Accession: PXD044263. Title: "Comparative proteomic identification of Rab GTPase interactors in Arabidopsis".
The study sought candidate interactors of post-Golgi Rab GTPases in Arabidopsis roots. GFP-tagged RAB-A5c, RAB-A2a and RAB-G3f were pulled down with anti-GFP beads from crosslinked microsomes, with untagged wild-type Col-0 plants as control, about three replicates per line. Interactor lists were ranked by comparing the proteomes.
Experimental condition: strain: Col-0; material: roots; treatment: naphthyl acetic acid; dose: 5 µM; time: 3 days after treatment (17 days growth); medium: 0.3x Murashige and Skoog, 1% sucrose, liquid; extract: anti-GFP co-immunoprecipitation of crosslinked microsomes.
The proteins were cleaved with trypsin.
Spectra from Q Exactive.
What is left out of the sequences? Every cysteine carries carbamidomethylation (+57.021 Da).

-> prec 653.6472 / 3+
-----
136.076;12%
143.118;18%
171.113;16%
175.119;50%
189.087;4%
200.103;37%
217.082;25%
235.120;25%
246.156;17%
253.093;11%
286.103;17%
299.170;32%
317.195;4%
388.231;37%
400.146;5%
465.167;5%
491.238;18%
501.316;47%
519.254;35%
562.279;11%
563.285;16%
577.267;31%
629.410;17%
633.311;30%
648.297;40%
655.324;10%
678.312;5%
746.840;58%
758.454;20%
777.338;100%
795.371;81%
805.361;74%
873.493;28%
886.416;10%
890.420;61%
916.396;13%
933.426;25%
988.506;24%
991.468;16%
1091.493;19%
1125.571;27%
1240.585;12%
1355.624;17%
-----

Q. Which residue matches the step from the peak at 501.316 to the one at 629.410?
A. The residue mass of lysine (K) is 128.095, which matches the gap of 128.094.

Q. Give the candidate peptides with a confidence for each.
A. VAQAPHDDHDDEKLAAAR - 99%

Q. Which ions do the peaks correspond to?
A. 143.118 -> a2, 171.113 -> b2, 175.119 -> y1, 200.103 -> int. AQ, 235.120 -> int. PH, 246.156 -> y2, 253.093 -> int. HD, 299.170 -> b3, 317.195 -> y3, 388.231 -> y4, 501.316 -> y5, 563.285 -> y10++, 629.410 -> y6, 678.312 -> y12++, 746.840 -> y13++, 758.454 -> y7, 795.371 -> y14++, 886.416 -> y16-NH3++, 988.506 -> y9, 1125.571 -> y10, 1240.585 -> y11, 1355.624 -> y12
Probably co-isolated: SESAQGDAAGAMGR (2+, m/z 654.29): 217.082 -> b2, 491.238 -> y5, 562.279 -> y6, 633.311 -> y7, 805.361 -> y9, 933.426 -> y10, 1091.493 -> y12